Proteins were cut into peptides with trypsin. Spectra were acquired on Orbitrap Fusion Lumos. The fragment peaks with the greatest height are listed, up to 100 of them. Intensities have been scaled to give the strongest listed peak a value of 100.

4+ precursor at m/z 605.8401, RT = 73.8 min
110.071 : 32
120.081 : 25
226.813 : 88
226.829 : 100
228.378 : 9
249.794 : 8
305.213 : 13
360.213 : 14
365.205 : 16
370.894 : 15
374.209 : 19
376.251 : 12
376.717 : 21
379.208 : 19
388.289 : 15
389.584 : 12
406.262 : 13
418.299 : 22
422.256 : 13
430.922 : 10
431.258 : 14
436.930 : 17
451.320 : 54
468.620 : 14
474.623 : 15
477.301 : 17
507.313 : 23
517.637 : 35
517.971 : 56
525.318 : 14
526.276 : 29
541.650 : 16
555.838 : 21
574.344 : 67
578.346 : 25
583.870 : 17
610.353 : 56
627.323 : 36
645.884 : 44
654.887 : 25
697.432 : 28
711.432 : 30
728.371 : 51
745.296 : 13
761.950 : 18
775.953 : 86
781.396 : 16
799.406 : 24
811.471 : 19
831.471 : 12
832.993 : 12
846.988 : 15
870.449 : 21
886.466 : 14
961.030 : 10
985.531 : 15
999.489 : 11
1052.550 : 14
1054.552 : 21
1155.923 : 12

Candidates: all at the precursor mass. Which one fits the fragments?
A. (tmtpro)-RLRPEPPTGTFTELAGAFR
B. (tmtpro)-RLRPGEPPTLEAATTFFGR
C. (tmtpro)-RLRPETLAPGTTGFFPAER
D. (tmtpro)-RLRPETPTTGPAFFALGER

It's B: (tmtpro)-RLRPGEPPTLEAATTFFGR. Number of matched b and y ions: 2 for A, 18 for B, 0 for C and 0 for D.

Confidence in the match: 99%
Labelled peaks:
- 120.081: Imm-F
- 305.213: intact tag
- 370.894: b7+++
- 379.208: y3
- 436.930: b9+++
- 474.623: b10+++
- 507.313: b6++
- 517.637: b11+++
- 517.971: b11+++ isotope
- 526.276: y4
- 555.838: b7++
- 627.323: y5
- 645.884: b9-H2O++
- 654.887: b9++
- 711.432: b10++
- 728.371: y6
- 775.953: b11++
- 781.396: y7-H2O
- 799.406: y7
- 811.471: b12++
- 846.988: b13++
- 870.449: y8
- 999.489: y9